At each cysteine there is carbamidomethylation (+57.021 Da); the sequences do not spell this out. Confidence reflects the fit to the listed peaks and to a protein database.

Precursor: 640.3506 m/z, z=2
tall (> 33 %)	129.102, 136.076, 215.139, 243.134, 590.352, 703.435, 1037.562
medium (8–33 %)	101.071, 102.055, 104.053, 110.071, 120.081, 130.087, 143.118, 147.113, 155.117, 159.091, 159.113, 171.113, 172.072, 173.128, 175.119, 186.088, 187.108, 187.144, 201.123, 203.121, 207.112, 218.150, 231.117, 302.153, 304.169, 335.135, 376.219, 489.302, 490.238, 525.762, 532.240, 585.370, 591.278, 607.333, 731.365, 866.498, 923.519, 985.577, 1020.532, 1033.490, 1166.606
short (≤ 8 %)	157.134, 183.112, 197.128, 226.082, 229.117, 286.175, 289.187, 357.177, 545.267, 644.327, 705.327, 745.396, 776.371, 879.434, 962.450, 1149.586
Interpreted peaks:
147.113,y1 +K
218.150,y2 +A
289.187,y3 +A
376.219,y4 +S
489.302,y5 +I
590.352,y6 +T
703.435,y7 +L
866.498,y8 +Y
923.519,y9 +G
1037.562,y10 +N
1166.606,y11 +E
243.134,b2 +LE
357.177,b3 +N
129.102,y1-H2O
130.087,y1-NH3
201.123,y2-NH3
1020.532,y10-NH3
1149.586,y11-NH3
215.139,a2
172.072,NG internal
335.135,NGY internal
102.055,E immonium
136.076,Y immonium
Match: LENGYLTISAAK
Confidence: secure, 99%
Modifications: none | Molecular formula: C57H94N14O19 | Calculated mass: 1278.6820 Da | Precursor mass error: +3.7 ppm | Matched intensity: 56% | Backbone bonds with an ion: 11 of 11 | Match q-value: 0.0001 | Neutral mass: 1278.687 Da

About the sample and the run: For digestion, trypsin was used.